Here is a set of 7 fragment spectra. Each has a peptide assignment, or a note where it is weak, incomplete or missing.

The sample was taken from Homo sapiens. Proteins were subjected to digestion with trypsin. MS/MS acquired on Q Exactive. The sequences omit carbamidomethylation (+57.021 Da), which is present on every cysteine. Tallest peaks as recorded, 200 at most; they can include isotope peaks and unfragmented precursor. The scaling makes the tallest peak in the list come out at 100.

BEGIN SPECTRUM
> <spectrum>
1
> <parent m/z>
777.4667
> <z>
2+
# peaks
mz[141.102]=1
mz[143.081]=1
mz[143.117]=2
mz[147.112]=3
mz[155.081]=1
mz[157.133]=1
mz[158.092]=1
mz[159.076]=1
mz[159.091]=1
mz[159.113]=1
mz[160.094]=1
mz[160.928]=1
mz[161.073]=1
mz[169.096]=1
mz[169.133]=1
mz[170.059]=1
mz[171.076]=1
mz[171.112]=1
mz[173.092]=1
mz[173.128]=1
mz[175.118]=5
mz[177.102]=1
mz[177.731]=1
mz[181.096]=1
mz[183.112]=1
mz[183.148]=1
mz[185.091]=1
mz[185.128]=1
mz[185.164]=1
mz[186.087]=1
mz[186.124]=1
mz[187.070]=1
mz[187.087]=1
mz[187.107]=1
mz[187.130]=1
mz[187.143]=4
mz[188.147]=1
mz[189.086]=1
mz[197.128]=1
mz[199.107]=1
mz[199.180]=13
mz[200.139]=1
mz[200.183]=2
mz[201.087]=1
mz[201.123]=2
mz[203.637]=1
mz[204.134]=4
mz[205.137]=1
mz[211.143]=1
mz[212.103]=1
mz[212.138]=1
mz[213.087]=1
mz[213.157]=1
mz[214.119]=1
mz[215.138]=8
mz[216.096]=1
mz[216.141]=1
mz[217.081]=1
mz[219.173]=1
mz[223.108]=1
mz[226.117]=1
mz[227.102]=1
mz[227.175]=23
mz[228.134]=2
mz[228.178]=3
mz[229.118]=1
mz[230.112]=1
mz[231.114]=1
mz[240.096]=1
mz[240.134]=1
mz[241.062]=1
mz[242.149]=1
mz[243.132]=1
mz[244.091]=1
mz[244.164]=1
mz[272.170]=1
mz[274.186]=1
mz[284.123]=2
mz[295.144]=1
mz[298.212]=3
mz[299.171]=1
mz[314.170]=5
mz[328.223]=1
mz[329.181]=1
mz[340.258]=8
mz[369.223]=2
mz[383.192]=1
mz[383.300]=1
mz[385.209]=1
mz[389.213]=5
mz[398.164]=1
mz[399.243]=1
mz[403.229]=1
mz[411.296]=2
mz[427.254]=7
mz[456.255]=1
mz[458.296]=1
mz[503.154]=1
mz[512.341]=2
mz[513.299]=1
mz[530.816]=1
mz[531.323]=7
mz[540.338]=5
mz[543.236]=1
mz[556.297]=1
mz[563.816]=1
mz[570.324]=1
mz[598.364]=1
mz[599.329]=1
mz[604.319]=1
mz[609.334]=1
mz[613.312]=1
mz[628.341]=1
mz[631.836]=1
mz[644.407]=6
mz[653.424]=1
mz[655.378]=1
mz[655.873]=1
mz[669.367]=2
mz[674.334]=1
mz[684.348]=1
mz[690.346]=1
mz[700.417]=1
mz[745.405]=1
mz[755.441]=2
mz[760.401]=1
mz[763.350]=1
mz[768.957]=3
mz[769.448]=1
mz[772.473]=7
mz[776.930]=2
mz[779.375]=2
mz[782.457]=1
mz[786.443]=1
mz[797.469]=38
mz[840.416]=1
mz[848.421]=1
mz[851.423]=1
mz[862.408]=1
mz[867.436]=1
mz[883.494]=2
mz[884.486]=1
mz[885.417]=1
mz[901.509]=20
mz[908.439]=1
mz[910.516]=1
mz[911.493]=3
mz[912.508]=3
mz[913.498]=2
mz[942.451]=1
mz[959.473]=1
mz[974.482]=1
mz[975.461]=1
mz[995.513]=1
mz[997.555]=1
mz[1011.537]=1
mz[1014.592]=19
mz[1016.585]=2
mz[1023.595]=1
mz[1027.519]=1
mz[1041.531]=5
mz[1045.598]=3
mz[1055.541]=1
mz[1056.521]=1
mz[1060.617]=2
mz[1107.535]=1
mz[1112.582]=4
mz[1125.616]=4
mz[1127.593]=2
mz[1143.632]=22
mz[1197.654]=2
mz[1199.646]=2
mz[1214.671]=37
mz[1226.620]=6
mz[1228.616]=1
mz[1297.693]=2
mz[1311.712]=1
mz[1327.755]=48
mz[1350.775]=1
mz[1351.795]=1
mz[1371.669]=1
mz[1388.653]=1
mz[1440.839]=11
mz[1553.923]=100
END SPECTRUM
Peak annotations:
y1+	147.112
y2+	204.134
y4+	389.213
y5+	531.323
y6+	644.407
y8+	901.509
y9+	1014.592
y10+	1143.632
y11+	1214.671
y12+	1327.755
y13+	1440.839
b2+	227.175
b3+	340.258
b4+	411.296
b5+	540.338
b6+	653.424
b7+	782.457
b8+	910.516
y2-H2O+	186.124
y2-NH3+	187.107
y7-NH3+	755.441
y8-H2O+	883.494
y8-NH3+	884.486
y10-H2O+	1125.616
y11-NH3+	1197.654
y11-NH3++	599.329
y12-H2O++	655.378
a2+	199.180
a4+	383.300
a5+	512.341
prec-NH3++	768.957
prec+	1553.923
int. LA-CO	157.133
int. GQ-CO	158.092
int. AE-CO	173.092
int. LA	185.128
int. GQ	186.087
int. K(+14.02)G	200.139
int. AE	201.087
int. EL-CO	215.138
int. QL	242.149
int. EL	243.132
int. LLA	298.212
int. LAE	314.170
int. LLAE	427.254
int. EQLK(+14.02)	513.299
a2+ iso1	200.183
y2+ iso1	205.137
int. EL-CO iso1	216.141
b2+ iso1	228.178
Hits:
#1 ILLAELEQLK(+14.02)GQGK, high, 90%
Chemical formula: C70H124N18O21 | Cleavages seen: 12 of 13 | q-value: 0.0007 | Source protein: Vimentin (VIM, P08670) | Taxon: Homo sapiens

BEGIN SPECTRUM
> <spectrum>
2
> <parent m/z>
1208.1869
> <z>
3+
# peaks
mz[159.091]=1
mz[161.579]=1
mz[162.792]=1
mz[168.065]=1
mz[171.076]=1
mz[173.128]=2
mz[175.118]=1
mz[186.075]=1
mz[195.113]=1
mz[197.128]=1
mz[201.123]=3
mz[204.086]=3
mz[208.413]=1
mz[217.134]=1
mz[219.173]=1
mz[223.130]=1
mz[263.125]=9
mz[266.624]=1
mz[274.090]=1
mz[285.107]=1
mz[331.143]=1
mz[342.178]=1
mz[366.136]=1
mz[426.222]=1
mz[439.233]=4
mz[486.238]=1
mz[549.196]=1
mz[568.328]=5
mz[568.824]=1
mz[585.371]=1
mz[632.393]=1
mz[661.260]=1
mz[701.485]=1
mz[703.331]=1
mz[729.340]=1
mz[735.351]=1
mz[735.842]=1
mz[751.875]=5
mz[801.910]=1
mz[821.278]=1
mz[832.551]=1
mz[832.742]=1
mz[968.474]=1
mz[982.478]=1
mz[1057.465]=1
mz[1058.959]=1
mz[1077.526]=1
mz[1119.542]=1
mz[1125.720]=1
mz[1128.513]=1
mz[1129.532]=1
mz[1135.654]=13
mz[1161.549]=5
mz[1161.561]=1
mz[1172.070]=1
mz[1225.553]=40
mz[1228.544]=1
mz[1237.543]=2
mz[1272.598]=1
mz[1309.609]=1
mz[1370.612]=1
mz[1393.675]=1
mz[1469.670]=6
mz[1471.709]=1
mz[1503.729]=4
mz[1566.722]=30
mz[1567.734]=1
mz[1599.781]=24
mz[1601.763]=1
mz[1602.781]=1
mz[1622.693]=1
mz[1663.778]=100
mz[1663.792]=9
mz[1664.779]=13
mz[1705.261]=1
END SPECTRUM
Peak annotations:
y1+	175.118
y4+	426.222
y10+	1128.513
y11+	1225.553
y13+	1469.670
y13++	735.351
y14+	1566.722
y15+	1663.778
b2+	201.123
y11-CH4SO+	1161.549
y15-CH4SO+	1599.781
a2+	173.128
int. PP	195.113
int. VP	197.128
int. CLG	331.143
int. PPF	342.178
int. PPPF	439.233
int. PDFWD	661.260
W immonium	159.091
y14+ iso1	1567.734
y15+ iso1	1664.779
Hits:
#1 TVSDCCPDFWDFCLGVPPPFPPIQGCM(+15.99)HGGR, very low, 25%
#2 TVSDCCPDFWDFCLGVPPPFPP(+15.99)IQGCMHGGR, very low, 10%

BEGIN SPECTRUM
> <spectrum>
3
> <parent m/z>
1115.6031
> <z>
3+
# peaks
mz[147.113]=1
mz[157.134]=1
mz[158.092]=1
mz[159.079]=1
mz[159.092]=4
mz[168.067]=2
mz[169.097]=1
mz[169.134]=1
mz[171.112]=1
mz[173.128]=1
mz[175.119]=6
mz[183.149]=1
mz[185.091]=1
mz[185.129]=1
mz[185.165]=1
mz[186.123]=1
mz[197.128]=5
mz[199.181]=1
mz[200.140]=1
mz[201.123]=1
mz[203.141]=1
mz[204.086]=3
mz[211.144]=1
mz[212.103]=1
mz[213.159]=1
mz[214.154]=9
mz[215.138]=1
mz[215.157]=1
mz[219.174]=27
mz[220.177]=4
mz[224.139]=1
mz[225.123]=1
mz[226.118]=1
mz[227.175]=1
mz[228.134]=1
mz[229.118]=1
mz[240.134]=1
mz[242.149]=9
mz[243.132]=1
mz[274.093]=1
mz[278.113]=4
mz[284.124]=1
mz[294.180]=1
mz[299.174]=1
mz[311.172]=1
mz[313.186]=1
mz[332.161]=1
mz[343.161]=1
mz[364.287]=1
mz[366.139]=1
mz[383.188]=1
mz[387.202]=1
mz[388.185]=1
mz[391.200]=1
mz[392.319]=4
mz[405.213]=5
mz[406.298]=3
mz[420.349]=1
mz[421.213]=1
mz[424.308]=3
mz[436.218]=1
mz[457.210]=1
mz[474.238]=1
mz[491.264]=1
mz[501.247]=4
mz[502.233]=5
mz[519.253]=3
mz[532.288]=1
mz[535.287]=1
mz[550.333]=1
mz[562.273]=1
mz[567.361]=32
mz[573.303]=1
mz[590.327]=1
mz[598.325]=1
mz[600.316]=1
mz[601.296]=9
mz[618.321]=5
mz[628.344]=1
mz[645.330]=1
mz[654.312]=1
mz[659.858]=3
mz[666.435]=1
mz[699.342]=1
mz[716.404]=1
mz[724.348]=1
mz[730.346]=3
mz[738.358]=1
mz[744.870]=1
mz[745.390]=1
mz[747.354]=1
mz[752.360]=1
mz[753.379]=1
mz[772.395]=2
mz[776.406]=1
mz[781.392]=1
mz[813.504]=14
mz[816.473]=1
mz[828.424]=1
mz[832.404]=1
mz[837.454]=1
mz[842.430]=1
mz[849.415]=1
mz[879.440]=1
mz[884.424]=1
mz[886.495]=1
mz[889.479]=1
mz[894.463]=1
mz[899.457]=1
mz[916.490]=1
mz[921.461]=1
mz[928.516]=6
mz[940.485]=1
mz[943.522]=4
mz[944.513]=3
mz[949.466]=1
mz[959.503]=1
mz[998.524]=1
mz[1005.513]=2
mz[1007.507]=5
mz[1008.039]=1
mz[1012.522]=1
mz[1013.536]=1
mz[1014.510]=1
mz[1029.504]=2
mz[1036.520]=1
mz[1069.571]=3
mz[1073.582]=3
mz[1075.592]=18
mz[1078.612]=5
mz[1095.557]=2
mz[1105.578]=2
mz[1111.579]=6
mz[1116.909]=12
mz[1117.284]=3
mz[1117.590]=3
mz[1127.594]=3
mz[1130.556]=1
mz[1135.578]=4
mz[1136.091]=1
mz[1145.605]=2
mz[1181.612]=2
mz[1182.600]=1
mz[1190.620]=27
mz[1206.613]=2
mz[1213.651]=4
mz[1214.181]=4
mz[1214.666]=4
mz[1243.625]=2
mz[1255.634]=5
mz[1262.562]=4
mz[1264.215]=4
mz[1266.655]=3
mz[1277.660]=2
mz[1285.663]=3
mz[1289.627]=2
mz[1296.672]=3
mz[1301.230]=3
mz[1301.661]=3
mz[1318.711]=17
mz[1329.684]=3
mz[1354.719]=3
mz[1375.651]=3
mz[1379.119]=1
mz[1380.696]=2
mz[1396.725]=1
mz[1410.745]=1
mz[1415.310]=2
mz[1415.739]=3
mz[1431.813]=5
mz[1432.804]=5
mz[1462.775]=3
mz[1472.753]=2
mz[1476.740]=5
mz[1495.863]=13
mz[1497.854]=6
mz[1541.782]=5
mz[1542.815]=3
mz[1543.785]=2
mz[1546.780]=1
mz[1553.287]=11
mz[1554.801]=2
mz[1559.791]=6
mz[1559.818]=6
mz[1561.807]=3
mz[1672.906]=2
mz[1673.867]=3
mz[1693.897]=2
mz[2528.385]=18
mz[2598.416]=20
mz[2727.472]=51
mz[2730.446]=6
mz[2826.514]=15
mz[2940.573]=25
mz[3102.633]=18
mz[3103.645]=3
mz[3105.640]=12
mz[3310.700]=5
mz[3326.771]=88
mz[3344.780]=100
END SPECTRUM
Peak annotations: -
Hits: unassigned

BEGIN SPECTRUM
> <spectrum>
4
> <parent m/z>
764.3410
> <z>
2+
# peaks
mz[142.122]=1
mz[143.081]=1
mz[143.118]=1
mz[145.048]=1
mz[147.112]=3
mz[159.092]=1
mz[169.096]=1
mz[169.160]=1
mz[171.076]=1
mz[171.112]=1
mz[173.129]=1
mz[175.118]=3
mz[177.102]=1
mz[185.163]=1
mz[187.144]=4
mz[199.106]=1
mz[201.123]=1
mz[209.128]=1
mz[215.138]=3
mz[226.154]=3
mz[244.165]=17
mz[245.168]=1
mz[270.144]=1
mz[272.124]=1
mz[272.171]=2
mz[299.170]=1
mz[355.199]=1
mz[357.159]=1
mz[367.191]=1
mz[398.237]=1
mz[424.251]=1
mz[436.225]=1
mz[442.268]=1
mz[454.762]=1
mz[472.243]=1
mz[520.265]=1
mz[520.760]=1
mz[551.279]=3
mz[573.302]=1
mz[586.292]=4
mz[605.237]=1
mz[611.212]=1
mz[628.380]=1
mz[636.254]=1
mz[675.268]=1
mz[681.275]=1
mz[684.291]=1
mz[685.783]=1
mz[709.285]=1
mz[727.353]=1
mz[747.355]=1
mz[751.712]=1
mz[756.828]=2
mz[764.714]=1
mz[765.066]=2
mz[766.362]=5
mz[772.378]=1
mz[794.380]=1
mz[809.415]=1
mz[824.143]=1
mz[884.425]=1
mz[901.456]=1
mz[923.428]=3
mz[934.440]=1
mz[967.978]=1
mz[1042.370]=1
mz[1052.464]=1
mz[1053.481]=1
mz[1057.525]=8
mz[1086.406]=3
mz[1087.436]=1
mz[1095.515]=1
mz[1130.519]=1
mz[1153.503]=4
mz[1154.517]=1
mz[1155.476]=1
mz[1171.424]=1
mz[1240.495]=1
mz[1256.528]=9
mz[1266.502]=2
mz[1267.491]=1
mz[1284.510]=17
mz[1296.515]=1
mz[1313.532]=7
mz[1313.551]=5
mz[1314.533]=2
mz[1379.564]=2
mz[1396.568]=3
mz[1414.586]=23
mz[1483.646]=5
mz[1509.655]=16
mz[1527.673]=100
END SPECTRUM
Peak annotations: -
Hits: unidentified

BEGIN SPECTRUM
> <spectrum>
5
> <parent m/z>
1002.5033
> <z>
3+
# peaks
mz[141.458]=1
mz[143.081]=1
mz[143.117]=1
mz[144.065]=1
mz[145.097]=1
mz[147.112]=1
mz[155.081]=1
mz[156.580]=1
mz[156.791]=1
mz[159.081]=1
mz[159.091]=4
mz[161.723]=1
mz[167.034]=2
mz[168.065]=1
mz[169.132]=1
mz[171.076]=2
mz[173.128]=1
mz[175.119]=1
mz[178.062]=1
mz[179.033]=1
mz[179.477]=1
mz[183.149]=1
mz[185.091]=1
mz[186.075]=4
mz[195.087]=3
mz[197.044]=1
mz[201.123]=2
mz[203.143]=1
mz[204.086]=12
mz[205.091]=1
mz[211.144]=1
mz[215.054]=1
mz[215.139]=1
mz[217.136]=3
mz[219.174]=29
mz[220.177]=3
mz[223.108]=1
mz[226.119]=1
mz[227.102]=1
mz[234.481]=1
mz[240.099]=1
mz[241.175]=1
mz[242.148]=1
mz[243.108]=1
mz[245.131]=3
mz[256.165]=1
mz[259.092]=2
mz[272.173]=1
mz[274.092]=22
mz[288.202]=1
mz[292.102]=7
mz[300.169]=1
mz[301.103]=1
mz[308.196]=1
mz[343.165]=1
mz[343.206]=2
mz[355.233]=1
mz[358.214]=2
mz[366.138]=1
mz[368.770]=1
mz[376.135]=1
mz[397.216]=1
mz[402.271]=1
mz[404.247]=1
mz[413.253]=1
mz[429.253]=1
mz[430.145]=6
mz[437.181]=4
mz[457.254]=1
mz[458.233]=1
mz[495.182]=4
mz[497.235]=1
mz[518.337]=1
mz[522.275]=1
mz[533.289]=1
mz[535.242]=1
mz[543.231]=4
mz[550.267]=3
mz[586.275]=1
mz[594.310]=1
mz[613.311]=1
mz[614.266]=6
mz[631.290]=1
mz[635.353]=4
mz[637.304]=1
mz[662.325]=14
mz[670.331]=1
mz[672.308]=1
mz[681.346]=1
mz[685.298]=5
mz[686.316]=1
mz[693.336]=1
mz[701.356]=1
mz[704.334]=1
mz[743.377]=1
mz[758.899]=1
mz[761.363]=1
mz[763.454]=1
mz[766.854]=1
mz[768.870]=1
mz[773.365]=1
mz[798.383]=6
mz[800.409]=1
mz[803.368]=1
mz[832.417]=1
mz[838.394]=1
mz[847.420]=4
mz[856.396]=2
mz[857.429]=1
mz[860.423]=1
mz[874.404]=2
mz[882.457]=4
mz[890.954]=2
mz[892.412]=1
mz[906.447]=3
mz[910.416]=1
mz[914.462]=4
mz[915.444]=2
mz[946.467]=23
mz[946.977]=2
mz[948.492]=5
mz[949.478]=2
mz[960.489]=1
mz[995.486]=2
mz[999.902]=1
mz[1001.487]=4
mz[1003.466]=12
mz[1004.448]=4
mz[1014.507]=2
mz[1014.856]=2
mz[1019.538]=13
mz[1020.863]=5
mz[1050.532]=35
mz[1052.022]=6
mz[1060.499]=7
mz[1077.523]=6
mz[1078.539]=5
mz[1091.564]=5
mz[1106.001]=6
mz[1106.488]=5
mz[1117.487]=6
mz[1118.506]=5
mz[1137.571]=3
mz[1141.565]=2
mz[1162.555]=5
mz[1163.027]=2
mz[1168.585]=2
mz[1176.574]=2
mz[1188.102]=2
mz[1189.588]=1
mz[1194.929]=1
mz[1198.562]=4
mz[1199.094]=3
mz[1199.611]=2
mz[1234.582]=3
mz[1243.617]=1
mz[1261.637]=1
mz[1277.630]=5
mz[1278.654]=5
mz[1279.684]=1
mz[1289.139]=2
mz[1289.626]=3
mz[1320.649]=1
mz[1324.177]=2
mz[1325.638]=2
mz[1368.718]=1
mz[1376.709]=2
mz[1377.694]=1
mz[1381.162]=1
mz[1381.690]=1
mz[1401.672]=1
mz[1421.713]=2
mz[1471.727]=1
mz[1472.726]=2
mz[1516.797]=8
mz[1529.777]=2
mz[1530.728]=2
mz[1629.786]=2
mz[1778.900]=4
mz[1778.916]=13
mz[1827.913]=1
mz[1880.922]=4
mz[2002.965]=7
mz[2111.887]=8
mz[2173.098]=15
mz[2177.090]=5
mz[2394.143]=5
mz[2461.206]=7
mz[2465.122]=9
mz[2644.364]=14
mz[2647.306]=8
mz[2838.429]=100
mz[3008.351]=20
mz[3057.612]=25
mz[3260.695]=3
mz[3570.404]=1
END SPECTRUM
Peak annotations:
y1+	147.112
y4+	404.247
y5+	533.289
y7+	847.420
y8+	948.492
y9+	1077.523
y10+	1176.574
y11+	1277.630
y12+	1376.709
y22++	1289.139
y24++	1381.162
b2+	245.131
b3+	358.214
b4+	429.253
b8+	857.429
b12+	1401.672
b12++	701.356
b13+	1530.728
b14+	1629.786
b16++	915.444
y9-NH3+	1060.499
b16-H2O++	906.447
a2+	217.136
W immonium	159.091
Hits:
#1 MLLADQGQSWK(+14.02)EEVVTVETWQEGSLK, very low, 20%
#2 MLLADQGQSWKEE(+14.02)VVTVETWQEGSLK, very low, 5%
#3 MLLADQGQSWKE(+14.02)EVVTVETWQEGSLK, very low, 5%

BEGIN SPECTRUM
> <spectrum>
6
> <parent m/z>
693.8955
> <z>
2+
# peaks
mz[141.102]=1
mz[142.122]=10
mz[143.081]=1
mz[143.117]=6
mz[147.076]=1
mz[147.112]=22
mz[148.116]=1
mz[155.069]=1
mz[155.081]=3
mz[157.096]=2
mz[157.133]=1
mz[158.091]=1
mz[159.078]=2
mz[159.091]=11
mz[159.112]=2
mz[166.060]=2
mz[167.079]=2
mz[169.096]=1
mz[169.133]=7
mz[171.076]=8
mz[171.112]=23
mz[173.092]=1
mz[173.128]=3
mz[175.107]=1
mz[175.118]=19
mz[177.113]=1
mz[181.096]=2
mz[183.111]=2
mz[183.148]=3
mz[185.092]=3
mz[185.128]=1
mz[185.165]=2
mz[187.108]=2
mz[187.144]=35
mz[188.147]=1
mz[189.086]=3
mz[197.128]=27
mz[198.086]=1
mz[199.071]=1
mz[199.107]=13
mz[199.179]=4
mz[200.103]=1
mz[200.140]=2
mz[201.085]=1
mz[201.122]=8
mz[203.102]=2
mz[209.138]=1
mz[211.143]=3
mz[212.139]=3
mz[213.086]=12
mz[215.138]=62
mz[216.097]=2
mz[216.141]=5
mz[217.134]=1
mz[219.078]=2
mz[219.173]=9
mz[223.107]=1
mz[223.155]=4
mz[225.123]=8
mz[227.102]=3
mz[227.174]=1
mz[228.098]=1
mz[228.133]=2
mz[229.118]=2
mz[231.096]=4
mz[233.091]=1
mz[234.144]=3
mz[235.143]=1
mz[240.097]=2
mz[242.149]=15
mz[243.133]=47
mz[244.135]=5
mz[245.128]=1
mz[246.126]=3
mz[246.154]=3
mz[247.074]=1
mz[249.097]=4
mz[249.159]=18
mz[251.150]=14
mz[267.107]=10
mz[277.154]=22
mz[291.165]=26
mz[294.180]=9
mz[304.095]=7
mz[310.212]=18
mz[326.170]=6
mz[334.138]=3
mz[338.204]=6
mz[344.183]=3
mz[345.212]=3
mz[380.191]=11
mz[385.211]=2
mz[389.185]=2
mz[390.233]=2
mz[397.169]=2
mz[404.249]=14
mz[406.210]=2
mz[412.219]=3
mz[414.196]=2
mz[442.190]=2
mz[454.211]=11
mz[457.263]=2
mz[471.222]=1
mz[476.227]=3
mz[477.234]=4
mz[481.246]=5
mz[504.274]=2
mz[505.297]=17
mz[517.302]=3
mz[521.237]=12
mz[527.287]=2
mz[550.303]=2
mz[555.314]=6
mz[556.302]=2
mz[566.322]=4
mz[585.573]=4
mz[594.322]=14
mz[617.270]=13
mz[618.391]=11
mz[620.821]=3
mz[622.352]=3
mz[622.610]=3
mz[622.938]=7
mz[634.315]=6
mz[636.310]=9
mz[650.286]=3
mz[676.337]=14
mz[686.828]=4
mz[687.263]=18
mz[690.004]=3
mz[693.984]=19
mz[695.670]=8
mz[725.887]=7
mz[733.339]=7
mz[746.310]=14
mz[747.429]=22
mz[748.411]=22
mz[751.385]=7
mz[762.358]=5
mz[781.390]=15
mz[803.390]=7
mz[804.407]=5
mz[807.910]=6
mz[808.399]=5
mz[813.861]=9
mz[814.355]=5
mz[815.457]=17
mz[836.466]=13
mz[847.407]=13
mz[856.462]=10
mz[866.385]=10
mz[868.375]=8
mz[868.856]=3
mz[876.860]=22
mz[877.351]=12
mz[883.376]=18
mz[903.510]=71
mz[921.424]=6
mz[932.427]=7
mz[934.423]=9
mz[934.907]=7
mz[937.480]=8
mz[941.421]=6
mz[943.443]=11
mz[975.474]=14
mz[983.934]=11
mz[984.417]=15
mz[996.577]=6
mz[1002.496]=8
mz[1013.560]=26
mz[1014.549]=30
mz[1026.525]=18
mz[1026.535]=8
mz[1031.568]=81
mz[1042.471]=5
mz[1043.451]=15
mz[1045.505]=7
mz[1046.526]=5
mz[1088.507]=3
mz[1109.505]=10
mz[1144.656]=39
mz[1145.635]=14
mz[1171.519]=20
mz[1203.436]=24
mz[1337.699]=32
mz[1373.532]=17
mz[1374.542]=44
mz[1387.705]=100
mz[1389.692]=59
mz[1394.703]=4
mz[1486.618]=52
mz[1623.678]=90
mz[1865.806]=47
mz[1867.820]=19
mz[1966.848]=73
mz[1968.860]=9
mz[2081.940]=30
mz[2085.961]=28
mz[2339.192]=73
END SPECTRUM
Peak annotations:
y1+	147.112
y2+	234.144
y3+	291.165
y4+	404.249
y5+	505.297
y7+	747.429
y8+	903.510
y9+	1031.568
y10+	1144.656
b2+	243.133
b6++	385.211
y9-H2O+	1013.560
y9-NH3+	1014.549
b2-H2O+	225.123
b3-H2O+	338.204
b5-H2O+	622.352
a2+	215.138
int. ELT-H2O	326.170
int. ELT	344.183
int. QK(+27.99)E	414.196
int. ELTI	457.263
y1+ iso1	148.116
a2+ iso1	216.141
b2+ iso1	244.135
Hits:
#1 ELIQK(+27.99)ELTIGSK, high, 90%
Chemical formula: C61H107N15O21 | Cleavages seen: 10 of 11 | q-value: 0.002 | Source protein: Protein S100-A6 (S100A6, P06703) | Taxon: Homo sapiens

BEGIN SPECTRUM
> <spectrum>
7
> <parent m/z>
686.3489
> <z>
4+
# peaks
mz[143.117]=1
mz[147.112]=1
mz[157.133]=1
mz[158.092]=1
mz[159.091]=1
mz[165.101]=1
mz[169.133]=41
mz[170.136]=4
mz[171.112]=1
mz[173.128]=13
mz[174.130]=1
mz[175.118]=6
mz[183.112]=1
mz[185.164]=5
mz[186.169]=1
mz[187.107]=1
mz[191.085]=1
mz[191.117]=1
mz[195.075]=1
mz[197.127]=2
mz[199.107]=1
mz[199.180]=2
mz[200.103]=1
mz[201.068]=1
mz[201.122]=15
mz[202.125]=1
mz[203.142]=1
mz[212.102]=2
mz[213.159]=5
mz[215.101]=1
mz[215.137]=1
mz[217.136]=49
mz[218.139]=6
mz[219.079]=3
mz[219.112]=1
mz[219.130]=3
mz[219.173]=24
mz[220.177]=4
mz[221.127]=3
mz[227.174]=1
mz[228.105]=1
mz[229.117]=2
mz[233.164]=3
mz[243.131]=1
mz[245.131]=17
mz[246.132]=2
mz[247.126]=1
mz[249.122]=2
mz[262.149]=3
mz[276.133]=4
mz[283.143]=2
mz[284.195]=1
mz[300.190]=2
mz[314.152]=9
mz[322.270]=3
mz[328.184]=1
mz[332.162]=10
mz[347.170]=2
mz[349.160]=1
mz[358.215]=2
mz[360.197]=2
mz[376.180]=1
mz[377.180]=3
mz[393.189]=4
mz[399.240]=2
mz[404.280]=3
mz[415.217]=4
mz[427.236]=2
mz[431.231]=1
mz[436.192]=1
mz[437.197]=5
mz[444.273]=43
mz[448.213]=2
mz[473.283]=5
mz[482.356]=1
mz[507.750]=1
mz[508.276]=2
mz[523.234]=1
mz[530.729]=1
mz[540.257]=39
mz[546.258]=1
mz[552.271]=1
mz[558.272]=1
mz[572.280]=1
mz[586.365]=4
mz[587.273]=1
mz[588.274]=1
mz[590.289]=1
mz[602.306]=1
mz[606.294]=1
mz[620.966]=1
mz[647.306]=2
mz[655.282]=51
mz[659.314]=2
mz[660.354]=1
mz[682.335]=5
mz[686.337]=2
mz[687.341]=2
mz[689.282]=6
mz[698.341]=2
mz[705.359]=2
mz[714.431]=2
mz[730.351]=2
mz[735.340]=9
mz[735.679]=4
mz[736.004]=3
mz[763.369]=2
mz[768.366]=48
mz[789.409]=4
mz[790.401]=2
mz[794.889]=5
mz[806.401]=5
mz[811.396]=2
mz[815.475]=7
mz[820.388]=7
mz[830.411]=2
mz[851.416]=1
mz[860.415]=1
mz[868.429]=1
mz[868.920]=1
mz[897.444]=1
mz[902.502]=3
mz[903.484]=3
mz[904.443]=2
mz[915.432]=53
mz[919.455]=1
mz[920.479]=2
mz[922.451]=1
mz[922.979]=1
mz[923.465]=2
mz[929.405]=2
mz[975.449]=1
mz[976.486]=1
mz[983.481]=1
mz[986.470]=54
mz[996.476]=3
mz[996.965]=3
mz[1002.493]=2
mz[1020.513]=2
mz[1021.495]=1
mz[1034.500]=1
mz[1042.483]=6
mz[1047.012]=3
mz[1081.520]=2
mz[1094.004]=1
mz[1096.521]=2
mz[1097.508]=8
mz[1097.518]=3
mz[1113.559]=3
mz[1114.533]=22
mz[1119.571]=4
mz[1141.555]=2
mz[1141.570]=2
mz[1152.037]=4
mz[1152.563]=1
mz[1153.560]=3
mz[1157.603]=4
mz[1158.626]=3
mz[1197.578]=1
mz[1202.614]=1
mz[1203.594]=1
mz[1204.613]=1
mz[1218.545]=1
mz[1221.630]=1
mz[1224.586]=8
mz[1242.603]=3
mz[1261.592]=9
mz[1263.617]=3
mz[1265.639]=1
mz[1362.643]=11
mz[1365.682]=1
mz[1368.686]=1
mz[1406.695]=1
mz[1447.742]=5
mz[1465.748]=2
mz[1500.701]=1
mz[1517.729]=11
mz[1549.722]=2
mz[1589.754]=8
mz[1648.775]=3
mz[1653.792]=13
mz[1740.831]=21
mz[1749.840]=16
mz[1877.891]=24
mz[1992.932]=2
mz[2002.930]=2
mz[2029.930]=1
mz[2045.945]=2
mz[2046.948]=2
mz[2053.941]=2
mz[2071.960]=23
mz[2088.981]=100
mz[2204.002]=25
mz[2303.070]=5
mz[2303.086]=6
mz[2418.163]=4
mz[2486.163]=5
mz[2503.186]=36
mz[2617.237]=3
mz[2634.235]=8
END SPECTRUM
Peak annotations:
y1+	175.118
y2+	262.149
y3+	393.189
y4+	540.257
y5+	655.282
y6+	768.366
y7+	915.432
y8+	986.470
y9+	1114.533
y10+	1261.592
y11+	1362.643
b2+	245.131
b3+	332.162
y1-NH3+	158.092
y4-NH3+	523.234
y9-H2O+	1096.521
y9-NH3+	1097.508
y15-NH3++	851.416
y16-H2O++	919.455
b3-H2O+	314.152
b4-H2O+	427.236
a2+	217.136
int. SLV	300.190
int. LVD	328.184
int. FQA	347.170
int. TFQ	377.180
int. SLVD	415.217
int. MSLV	431.231
int. TFQA	448.213
a2+ iso1	218.139
b2+ iso1	246.132
y9-H2O+ iso1	1097.518
Hits:
#1 IMSLVDP(+15.99)NHSGLVTFQAFIDFMSR isolated at M+1, high, 85%
#2 IMSLVDPNH(+15.99)SGLVTFQAFIDFMSR isolated at M+1, very low, 5%
Chemical formula: C123H189N31O36S2 | Cleavages seen: 13 of 23 | Source protein: Alpha-actinin-4 (ACTN4, O43707) | Taxon: Homo sapiens